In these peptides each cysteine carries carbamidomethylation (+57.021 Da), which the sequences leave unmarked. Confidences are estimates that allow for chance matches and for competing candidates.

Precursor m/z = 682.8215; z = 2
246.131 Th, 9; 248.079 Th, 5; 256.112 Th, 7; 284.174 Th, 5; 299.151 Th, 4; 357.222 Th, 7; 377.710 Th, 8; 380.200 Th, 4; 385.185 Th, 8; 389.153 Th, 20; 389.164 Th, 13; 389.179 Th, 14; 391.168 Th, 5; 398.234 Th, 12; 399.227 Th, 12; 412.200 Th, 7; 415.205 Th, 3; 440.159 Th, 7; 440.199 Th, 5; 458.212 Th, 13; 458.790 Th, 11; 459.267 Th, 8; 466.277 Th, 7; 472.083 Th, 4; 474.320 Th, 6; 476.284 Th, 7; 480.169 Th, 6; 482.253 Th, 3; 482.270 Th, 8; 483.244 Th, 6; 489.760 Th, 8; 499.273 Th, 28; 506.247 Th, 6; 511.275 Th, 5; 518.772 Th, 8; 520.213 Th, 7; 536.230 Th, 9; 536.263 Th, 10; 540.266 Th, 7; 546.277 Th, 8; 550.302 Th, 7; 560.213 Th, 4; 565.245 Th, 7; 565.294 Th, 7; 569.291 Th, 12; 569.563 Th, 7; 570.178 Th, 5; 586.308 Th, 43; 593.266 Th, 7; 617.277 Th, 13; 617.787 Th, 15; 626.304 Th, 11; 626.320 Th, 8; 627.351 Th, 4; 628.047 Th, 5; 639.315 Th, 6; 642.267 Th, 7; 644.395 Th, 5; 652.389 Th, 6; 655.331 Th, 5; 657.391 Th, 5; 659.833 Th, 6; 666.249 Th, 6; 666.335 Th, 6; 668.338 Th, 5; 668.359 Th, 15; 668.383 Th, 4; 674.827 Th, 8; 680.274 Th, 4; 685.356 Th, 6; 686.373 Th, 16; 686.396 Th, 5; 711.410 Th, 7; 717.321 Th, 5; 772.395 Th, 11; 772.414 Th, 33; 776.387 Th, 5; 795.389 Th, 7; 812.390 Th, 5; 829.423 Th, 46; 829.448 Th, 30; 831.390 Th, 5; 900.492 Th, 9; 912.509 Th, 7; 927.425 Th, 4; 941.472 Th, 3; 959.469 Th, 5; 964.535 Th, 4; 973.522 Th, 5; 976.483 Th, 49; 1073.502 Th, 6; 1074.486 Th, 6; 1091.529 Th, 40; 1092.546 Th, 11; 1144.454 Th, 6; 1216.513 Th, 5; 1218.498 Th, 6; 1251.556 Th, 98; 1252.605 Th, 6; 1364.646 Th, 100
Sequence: LCDFGSVSTNHK
Conf.: very strong
PTMs: only the fixed ones
Elemental formula: C57H89N17O20S
Mass error: +6.9 ppm
Bond coverage: 8 of 11
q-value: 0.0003
Residues the ladder does not order: V7-N10
Assigned peaks:
m/z 284.174: y2
m/z 685.356: y6
m/z 772.395: y7
m/z 829.423: y8
m/z 415.205: y8²⁺
m/z 976.483: y9
m/z 1091.529: y10
m/z 1251.556: y11
m/z 389.153: b3
m/z 680.274: b6
m/z 1218.498: b11
m/z 668.338: y6-NH3
m/z 812.390: y8-NH3
m/z 959.469: y9-NH3
m/z 1073.502: y10-H2O
m/z 1074.486: y10-NH3
m/z 617.277: y11-H2O²⁺
m/z 256.112: b2-H2O
m/z 246.131: a2

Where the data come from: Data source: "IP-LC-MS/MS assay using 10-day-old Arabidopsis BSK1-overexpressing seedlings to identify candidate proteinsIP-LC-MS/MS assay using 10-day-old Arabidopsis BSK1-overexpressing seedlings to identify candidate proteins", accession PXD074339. Source organism: Arabidopsis thaliana. Sample conditions: material: seedlings; time: 10 days; extract: anti-GFP immunoprecipitation. The peptides come from proteins digested with trypsin. Fragment spectra were generated by CID and measured on timsTOF Pro.